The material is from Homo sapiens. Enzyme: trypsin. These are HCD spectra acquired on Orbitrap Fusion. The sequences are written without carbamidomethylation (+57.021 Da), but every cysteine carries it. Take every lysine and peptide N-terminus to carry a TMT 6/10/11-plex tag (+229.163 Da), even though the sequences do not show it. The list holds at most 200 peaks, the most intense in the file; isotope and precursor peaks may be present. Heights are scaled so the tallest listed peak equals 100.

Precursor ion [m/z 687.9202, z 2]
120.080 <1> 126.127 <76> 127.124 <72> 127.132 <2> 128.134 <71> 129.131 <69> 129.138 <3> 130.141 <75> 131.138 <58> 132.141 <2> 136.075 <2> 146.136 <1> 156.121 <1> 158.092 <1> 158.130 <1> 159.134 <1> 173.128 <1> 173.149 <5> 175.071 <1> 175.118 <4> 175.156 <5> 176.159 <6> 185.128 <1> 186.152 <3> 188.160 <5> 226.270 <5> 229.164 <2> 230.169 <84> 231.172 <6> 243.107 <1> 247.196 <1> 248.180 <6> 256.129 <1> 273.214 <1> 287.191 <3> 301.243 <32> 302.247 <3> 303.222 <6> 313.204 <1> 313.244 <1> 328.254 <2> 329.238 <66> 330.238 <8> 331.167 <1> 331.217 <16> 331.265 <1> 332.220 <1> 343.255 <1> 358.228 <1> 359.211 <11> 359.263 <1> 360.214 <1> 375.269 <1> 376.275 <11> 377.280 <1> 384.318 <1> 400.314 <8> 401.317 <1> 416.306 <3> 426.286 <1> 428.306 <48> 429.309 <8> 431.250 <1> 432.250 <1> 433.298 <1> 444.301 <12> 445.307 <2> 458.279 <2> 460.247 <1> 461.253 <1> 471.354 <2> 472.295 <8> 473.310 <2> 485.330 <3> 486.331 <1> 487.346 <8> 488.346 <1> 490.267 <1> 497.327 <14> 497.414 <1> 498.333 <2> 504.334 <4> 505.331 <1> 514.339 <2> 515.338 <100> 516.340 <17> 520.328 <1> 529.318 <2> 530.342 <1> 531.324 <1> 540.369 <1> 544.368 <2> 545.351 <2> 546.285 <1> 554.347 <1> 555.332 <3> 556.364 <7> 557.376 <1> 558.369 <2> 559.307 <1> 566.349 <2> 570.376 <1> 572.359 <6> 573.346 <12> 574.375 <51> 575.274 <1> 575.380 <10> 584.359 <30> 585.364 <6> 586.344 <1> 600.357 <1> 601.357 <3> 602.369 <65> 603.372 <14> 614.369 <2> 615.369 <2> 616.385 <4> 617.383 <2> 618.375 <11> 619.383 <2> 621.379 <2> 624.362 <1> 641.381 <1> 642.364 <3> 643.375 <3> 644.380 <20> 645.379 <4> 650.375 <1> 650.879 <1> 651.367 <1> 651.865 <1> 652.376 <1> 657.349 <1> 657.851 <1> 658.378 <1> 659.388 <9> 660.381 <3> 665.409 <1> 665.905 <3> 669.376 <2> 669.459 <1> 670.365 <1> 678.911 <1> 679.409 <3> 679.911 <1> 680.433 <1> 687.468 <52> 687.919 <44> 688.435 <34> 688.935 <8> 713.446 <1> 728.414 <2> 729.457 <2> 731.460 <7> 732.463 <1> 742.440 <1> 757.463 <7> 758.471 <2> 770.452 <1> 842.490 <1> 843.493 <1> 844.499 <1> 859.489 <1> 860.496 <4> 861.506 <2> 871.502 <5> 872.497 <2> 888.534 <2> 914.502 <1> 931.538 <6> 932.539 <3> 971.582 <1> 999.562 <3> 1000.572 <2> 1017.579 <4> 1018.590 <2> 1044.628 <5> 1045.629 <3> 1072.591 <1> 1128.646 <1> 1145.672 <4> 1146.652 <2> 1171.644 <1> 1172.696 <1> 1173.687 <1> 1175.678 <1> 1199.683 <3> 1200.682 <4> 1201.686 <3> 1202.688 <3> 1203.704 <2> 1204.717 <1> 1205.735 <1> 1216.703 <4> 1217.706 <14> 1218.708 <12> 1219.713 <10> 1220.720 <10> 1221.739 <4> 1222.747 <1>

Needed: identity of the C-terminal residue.
K = lysine.

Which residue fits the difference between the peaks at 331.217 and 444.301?
Gap: 113.084 | Match: leucine or isoleucine (L/I) | Residue mass: 113.084

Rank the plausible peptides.
TLAEINQK
Match probability: 99%

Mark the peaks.
126.127,reporter ion
127.124,reporter ion
127.132,reporter ion
128.134,reporter ion
129.131,reporter ion
129.138,reporter ion
130.141,reporter ion
131.138,reporter ion
132.141,reporter ion iso1
230.169,tag ion
231.172,tag ion iso1
303.222,a1
331.217,b1
332.220,b1 iso1
376.275,y1
377.280,y1 iso1
416.306,a2
426.286,b2-H2O
444.301,b2
445.307,b2 iso1
487.346,a3
488.346,a3 iso1
497.327,b3-H2O
498.333,b3-H2O iso1
504.334,y2
515.338,b3
516.340,b3 iso1
616.385,a4
617.383,a4 iso1
618.375,y3
619.383,y3 iso1
644.380,b4
645.379,b4 iso1
678.911,precursor-H2O(2+)
679.409,precursor-NH3(2+)
679.911,precursor-NH3(2+) iso1
687.919,precursor(2+)
713.446,y4-H2O
731.460,y4
732.463,y4 iso1
757.463,b5
758.471,b5 iso1
842.490,y5-H2O
860.496,y5
861.506,y5 iso1
871.502,b6
931.538,y6
932.539,y6 iso1
999.562,b7
1000.572,b7 iso1
1044.628,y7
1045.629,y7 iso1

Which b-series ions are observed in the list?
b1, b2, b3, b4, b5, b6 and b7.

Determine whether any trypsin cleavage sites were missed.
No, none.

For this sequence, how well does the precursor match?
Computed m/z 687.9215, giving -1.9 ppm error.

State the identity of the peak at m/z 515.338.
The signal at m/z 515.338 corresponds to b3, namely the first 3 residues (TLA), charge 1+.